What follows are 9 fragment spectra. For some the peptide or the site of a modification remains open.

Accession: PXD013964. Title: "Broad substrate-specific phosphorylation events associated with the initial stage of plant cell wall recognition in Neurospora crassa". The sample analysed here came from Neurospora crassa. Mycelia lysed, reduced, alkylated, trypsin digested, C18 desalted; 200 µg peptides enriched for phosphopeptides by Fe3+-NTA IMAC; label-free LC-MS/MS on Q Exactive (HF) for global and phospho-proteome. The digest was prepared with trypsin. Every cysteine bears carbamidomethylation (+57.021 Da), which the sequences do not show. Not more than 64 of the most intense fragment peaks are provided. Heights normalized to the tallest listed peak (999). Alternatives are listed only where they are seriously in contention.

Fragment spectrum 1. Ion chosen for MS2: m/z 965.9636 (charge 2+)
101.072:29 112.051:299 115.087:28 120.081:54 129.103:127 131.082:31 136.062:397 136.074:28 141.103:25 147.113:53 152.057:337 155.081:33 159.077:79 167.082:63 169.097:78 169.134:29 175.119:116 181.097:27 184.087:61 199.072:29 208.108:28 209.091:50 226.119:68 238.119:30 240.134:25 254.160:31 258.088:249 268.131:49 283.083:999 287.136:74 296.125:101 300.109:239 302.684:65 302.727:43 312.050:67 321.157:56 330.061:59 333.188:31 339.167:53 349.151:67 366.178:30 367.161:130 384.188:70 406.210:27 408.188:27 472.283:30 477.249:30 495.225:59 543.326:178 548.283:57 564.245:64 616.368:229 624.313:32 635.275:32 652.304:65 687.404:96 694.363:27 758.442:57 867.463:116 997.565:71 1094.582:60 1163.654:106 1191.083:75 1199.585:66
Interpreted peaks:
| m/z | ion |
|---|---|
| 147.113 | y1 |
| 616.368 | y6 |
| 687.404 | y7 |
| 758.442 | y8 |
| 997.565 | y11 |
| 226.119 | b2 |
| 384.188 | b4 |
| 129.103 | y1-H2O |
| 1163.654 | y13-H3PO4 |
| 208.108 | b2-H2O |
| 209.091 | b2-NH3 |
| 296.125 | b3-NH3 |
| 366.178 | b4-H2O |
| 367.161 | b4-NH3 |
| 495.225 | b5-NH3 |
| 652.304 | b7-H2O |
| 101.072 | a1 |
| 240.134 | int(PAA) |
| 287.136 | int(SAQ) |
Proposed sequence: QPSAQSAPS[Phospho]PAAAAPSTLAK
Confidence: medium, 65%
Competing matches: QPSAQS[Phospho]APSPAAAAPSTLAK (very low, 25%)
From protein: SWR1-complex protein 3 domain-containing protein (NCU06928, Q7S3C5) | Species: Neurospora crassa

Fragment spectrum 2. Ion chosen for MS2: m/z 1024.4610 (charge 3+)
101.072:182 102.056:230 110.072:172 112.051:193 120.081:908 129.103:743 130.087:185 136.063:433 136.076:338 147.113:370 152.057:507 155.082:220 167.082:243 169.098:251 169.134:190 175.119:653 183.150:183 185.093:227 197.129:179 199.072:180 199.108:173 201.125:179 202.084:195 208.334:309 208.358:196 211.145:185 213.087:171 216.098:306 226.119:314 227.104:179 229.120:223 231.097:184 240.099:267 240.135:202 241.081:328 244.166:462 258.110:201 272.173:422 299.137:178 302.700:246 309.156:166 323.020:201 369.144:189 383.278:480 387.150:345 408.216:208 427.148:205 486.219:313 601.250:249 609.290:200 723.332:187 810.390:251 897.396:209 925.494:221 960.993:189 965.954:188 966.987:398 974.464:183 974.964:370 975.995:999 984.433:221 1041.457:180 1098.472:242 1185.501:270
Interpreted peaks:
| m/z | ion |
|---|---|
| 147.113 | y1 |
| 408.216 | y4 |
| 609.290 | y6 |
| 723.332 | y7 |
| 897.396 | y9 |
| 984.433 | y10 |
| 1041.457 | y11 |
| 1098.472 | y12 |
| 1185.501 | y13 |
| 383.278 | b3 |
| 129.103 | y1-H2O |
| 130.087 | y1-NH3 |
| 202.084 | int(SGG) |
| 102.056 | immonium E |
| 120.081 | immonium F |
Proposed sequence: LLRPSES[Phospho]ATSFSNVTNTSGGSSSNSNSSSK selected as M+1
Confidence: very low, 20%
Competing matches: LLRPS[Phospho]ESATSFSNVTNTSGGSSSNSNSSSK selected as M+1 (very low, 15%); LLRPSESATS[Phospho]FSNVTNTSGGSSSNSNSSSK selected as M+1 (very low, 10%); LLRPSESAT[Phospho]SFSNVTNTSGGSSSNSNSSSK selected as M+1 (very low, 10%)

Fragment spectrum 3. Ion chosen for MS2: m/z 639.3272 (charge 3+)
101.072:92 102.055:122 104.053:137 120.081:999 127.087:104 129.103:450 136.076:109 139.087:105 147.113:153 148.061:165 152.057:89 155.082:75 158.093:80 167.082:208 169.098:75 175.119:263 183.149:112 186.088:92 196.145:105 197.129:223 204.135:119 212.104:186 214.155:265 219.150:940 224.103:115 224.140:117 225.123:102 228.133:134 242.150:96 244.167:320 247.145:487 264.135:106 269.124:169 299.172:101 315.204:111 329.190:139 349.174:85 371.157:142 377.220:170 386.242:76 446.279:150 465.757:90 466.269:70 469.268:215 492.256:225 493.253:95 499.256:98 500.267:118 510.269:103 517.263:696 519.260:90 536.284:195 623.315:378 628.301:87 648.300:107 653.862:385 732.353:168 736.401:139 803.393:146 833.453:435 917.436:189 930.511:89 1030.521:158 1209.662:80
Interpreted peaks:
| m/z | ion |
|---|---|
| 175.119 | y1 |
| 536.284 | y4 |
| 623.315 | y5 |
| 736.401 | y6 |
| 833.453 | y7 |
| 930.511 | y8 |
| 465.757 | y8++ |
| 242.150 | b2 |
| 299.172 | b3 |
| 510.269 | b5 |
| 158.093 | y1-NH3 |
| 519.260 | y4-NH3 |
| 500.267 | y9-H3PO4++ |
| 1209.662 | y11-H3PO4 |
| 653.862 | y12-H3PO4++ |
| 224.140 | b2-H2O |
| 225.123 | b2-NH3 |
| 492.256 | b5-H2O |
| 101.072 | a1 |
| 214.155 | a2 |
| 269.124 | int(GPN) |
| 136.076 | immonium Y |
Proposed sequence: QLGPNPPIS[Phospho]PPISPYTR selected as M+2
Confidence: high, 99%
Calculated mass: 1912.9448 Da | Bond coverage: 9 of 16 | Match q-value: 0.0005 | From protein: SWIRM domain-containing protein FUN19 (NCU01862, Q7SHE4) | Species: Neurospora crassa

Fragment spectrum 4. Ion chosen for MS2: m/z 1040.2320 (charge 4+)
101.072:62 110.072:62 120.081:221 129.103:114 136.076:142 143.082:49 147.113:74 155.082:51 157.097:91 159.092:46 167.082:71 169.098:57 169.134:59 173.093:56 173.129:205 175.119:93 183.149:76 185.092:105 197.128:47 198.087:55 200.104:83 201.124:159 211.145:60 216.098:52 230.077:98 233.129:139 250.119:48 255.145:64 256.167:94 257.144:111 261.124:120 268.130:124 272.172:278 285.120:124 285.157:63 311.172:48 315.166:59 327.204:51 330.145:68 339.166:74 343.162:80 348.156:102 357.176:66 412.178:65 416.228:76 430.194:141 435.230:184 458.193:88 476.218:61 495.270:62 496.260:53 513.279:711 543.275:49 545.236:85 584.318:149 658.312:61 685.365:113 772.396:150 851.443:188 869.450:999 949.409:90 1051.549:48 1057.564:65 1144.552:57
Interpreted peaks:
| m/z | ion |
|---|---|
| 175.119 | y1 |
| 272.172 | y2 |
| 416.228 | y4 |
| 513.279 | y5 |
| 257.144 | y5++ |
| 584.318 | y6 |
| 685.365 | y7 |
| 772.396 | y8 |
| 869.450 | y9 |
| 435.230 | y9++ |
| 201.124 | b2 |
| 315.166 | b3 |
| 430.194 | b4 |
| 543.275 | b5 |
| 658.312 | b6 |
| 255.145 | y2-NH3 |
| 200.104 | y4-NH3++ |
| 495.270 | y5-H2O |
| 496.260 | y5-NH3 |
| 851.443 | y9-H2O |
| 1051.549 | y11-H3PO4 |
| 412.178 | b4-H2O |
| 173.129 | a2 |
| 155.082 | int(PG) |
| 157.097 | int(SP-CO) |
| 167.082 | int(SP-H2O) |
| 169.098 | int(AP) |
| 173.093 | int(TA) |
| 183.149 | int(PI-CO) |
| 185.092 | int(SP) |
| 198.087 | int(SQ-H2O) |
| 211.145 | int(PI) |
| 216.098 | int(SQ) |
| 230.077 | int(ND) |
| 233.129 | int(PY-CO) |
| 261.124 | int(PY) |
| 285.157 | int(GGIG) |
| 330.145 | int(SPY-H2O) |
| 339.166 | int(PGSP) |
| 343.162 | int(LND) |
| 348.156 | int(SPY) |
| 357.176 | int(PSTA) |
| 458.193 | int(NDLD) |
| 476.218 | int(PYSQ) |
| 101.072 | immonium Q |
| 110.072 | immonium H |
| 120.081 | immonium F |
| 136.076 | immonium Y |
Proposed sequence: SLNDLDGGIGGFGFTGQHNPIAYNSPYSQS[Phospho]IPSTAPGSPR selected as M+1
Confidence: low, 40%
Competing matches: SLNDLDGGIGGFGFTGQHNPIAYNS[Phospho]PYSQSIPSTAPGSPR selected as M+1 (very low, 25%); SLNDLDGGIGGFGFTGQHNPIAYNSPYS[Phospho]QSIPSTAPGSPR selected as M+1 (very low, 5%); SLNDLDGGIGGFGFT[Phospho]GQHNPIAYNSPYSQSIPSTAPGSPR selected as M+1 (very low, 5%)

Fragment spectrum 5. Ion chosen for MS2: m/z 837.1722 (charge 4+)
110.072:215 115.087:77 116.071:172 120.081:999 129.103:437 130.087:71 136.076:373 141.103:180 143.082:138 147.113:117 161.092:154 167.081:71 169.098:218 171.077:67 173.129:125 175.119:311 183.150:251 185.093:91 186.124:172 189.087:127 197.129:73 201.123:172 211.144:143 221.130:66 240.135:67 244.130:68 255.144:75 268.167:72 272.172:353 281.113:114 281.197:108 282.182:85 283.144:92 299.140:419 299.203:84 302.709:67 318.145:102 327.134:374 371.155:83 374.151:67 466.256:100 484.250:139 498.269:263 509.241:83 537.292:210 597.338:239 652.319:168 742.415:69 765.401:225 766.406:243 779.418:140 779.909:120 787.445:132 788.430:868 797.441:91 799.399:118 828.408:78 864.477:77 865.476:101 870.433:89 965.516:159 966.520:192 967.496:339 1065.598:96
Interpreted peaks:
| m/z | ion |
|---|---|
| 175.119 | y1 |
| 272.172 | y2 |
| 498.269 | y4 |
| 597.338 | y5 |
| 799.399 | y7 |
| 870.433 | y8 |
| 967.496 | y9 |
| 484.250 | y9++ |
| 189.087 | b2 |
| 255.144 | y2-NH3 |
| 171.077 | b2-H2O |
| 318.145 | b3-H2O |
| 161.092 | a2 |
| 282.182 | int(LPA) |
| 371.155 | int(PASD) |
| 120.081 | immonium F |
Proposed sequence: STFTDDAVVEALKSPTKIPS[Phospho]PLPASDVPEPR selected as M+1
Confidence: low, 50%
Competing matches: STFTDDAVVEALKS[Phospho]PTKIPSPLPASDVPEPR selected as M+1 (very low, 25%); STFT[Phospho]DDAVVEALKSPTKIPSPLPASDVPEPR selected as M+1 (very low, 5%)

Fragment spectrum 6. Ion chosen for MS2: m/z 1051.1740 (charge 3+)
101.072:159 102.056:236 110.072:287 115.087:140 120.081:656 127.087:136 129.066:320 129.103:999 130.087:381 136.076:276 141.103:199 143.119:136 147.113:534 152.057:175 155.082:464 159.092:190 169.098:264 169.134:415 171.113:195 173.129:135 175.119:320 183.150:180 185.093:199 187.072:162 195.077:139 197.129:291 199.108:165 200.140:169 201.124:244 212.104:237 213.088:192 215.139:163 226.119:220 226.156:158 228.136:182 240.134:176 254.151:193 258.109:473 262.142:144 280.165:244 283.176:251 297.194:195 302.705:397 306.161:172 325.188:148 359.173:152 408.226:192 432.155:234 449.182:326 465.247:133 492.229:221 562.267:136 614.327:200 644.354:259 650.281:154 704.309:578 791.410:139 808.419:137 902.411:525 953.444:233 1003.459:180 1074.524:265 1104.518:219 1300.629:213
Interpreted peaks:
| m/z | ion |
|---|---|
| 147.113 | y1 |
| 262.142 | y2 |
| 492.229 | y4 |
| 704.309 | y6 |
| 902.411 | y8 |
| 1003.459 | y9 |
| 1300.629 | y12 |
| 449.182 | b3 |
| 562.267 | b4 |
| 129.103 | y1-H2O |
| 130.087 | y1-NH3 |
| 306.161 | a2 |
| 212.104 | int(GPG) |
| 228.136 | int(VAG) |
| 254.151 | int(PGV) |
| 325.188 | int(LGPG) |
| 102.056 | immonium E |
| 120.081 | immonium F |
| 159.092 | immonium W |
Proposed sequence: WFDIISNVAGALGPGVAT[Phospho]PVTTPTPDTEDK selected as M+2
Confidence: medium, 65%
Competing matches: WFDIIS[Phospho]NVAGALGPGVATPVTTPTPDTEDK selected as M+2 (very low, 20%)
From protein: PH domain-containing protein (NCU03886, Q7RZE1) | Species: Neurospora crassa

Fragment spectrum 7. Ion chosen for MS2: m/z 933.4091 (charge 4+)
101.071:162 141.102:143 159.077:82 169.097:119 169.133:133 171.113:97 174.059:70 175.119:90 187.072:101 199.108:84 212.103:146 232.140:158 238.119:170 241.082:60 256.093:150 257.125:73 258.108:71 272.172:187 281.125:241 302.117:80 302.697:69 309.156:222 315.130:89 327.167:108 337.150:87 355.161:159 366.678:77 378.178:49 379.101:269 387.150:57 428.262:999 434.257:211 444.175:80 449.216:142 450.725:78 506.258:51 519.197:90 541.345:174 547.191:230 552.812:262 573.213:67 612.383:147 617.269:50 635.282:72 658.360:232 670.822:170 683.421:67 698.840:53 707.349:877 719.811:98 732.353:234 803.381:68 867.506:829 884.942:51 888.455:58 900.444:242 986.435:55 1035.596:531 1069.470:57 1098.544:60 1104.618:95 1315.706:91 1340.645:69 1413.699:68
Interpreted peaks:
| m/z | ion |
|---|---|
| 506.258 | y5 |
| 732.353 | y7 |
| 366.678 | y7++ |
| 900.444 | y9 |
| 450.725 | y9++ |
| 1098.544 | y11 |
| 187.072 | b2 |
| 315.130 | b3 |
| 444.175 | b4 |
| 573.213 | b5 |
| 698.840 | y15-H3PO4++ |
| 159.077 | a2 |
| 101.071 | immonium Q |
Proposed sequence: DAQEEVEAPVPEDSHNADETAGSAT[Phospho]PTPAPESNGTK selected as M+2
Confidence: low, 55%
Competing matches: DAQEEVEAPVPEDSHNADETAGS[Phospho]ATPTPAPESNGTK selected as M+2 (very low, 25%)

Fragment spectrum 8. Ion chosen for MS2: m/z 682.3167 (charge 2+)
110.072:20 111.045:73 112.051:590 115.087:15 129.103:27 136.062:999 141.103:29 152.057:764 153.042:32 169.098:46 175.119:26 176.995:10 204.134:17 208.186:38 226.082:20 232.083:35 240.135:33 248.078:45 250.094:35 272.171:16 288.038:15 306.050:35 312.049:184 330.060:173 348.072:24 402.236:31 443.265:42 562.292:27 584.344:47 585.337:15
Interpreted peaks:
| m/z | ion |
|---|---|
| 204.134 | y2 |
| 443.265 | y5 |
| 585.337 | y7 |
| 240.135 | b3 |
| 129.103 | y1-H2O |
| 562.292 | y13-H3PO4++ |
| 115.087 | a2 |
Proposed sequence: AAPAAS[Phospho]TEAAPAAGK
Confidence: low, 60%
Competing matches: AAPAAST[Phospho]EAAPAAGK (very low, 20%)

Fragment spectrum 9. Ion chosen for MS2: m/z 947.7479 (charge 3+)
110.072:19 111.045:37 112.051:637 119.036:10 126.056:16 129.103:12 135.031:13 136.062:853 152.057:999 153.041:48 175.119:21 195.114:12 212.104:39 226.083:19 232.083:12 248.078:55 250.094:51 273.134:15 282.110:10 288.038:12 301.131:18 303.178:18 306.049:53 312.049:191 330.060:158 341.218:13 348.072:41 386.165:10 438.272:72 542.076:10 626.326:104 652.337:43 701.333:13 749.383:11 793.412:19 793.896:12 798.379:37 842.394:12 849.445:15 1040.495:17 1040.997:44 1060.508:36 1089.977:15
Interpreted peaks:
| m/z | ion |
|---|---|
| 175.119 | y1 |
| 303.178 | y2 |
| 626.326 | y5 |
| 212.104 | b2 |
| 386.165 | b4 |
| 1040.495 | y20-H3PO4++ |
| 282.110 | b3-NH3 |
| 1040.997 | y20-H3PO4++ 13C |
Proposed sequence: NPSSNYPSSPQQQGGTSSRSS[Phospho]PPEQR selected as M+1
Confidence: very low, 30%
Competing matches: NPSSNYPSS[Phospho]PQQQGGTSSRSSPPEQR selected as M+1 (very low, 10%); NPSSNYPSSPQQQGGTSSRS[Phospho]SPPEQR selected as M+1 (very low, 5%); NPSSNYPSSPQQQGGTSS[Phospho]RSSPPEQR selected as M+1 (very low, 5%)